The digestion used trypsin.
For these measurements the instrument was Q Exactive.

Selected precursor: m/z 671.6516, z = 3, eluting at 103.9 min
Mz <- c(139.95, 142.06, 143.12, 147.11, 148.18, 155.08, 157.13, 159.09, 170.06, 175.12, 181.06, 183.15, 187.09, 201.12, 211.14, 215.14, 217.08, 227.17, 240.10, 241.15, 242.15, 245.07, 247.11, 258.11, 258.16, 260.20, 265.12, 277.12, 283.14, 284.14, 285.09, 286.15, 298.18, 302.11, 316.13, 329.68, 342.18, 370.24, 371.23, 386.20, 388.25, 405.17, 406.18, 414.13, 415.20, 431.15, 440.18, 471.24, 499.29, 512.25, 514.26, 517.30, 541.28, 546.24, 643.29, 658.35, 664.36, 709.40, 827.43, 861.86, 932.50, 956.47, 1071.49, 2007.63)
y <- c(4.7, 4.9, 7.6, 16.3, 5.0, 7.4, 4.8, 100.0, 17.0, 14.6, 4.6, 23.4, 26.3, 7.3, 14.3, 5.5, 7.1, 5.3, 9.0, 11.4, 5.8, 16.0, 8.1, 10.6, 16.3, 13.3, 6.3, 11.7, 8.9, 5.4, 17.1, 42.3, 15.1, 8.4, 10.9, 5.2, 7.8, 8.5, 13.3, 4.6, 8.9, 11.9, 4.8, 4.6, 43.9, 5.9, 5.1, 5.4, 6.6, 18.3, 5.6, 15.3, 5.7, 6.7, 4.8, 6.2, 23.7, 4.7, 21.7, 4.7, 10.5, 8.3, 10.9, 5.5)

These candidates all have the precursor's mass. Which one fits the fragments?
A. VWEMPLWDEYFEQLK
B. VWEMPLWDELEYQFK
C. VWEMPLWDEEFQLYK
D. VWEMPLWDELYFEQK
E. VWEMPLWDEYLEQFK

A, which is VWEMPLWDEYFEQLK.

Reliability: 98%
Fragment annotation: 147.11 -> y1 | 159.09 -> imm W | 183.15 -> internal PL-CO | 211.14 -> internal PL | 217.08 -> internal DE-CO | 240.10 -> internal EQ-H2O | 242.15 -> internal QL | 245.07 -> internal DE | 258.11 -> internal EQ | 258.16 -> a2 | 260.20 -> y2 | 277.12 -> internal FE | 286.15 -> b2 | 302.11 -> internal WD | 316.13 -> internal WE | 342.18 -> internal MPL | 370.24 -> y3-H2O | 371.23 -> y3-NH3 | 388.25 -> y3 | 405.17 -> internal FEQ | 415.20 -> b3 | 440.18 -> internal EYF | 499.29 -> y4-H2O | 512.25 -> internal PLWD | 517.30 -> y4 | 546.24 -> b4 | 643.29 -> b5 | 664.36 -> y5 | 827.43 -> y6 | 956.47 -> y7 | 1071.49 -> y8